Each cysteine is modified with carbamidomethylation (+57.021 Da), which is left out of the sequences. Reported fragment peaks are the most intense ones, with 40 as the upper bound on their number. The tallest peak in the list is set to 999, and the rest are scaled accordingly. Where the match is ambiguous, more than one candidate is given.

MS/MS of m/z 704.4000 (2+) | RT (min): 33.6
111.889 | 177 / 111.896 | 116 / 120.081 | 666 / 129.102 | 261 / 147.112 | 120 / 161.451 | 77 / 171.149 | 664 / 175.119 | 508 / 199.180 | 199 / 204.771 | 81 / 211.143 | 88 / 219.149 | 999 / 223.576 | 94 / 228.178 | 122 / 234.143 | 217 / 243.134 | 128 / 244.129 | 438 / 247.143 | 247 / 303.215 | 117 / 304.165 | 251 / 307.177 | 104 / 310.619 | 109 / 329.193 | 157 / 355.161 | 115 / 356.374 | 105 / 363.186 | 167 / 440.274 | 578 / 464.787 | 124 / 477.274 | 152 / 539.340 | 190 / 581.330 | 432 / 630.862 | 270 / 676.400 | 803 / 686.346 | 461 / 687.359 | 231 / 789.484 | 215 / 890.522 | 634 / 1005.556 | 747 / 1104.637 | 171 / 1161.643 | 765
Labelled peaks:
175.119 → y1
303.215 → y2
440.274 → y3
539.340 → y4
676.400 → y5
789.484 → y6
890.522 → y7
1005.556 → y8
1104.637 → y9
1161.643 → y10
581.330 → y10^2
630.862 → y11^2
247.143 → b2
304.165 → b3
219.149 → a2
120.081 → imm F
Ranking: {"FVGVDTIHVHKR": "high, 90%"}
PTMs: none; Elemental formula: C64H102N20O16; Calculated mass: 1406.7783 Da; Matched intensity: 63%; Bond coverage: 11 of 11; From protein: Chymotrypsin-C (CTRC, Q99895); Taxon: Homo sapiens; Observed mass: 1406.785 Da; Order not shown by the fragments: none

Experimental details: The sample was prepared from Homo sapiens. Fragmented by HCD.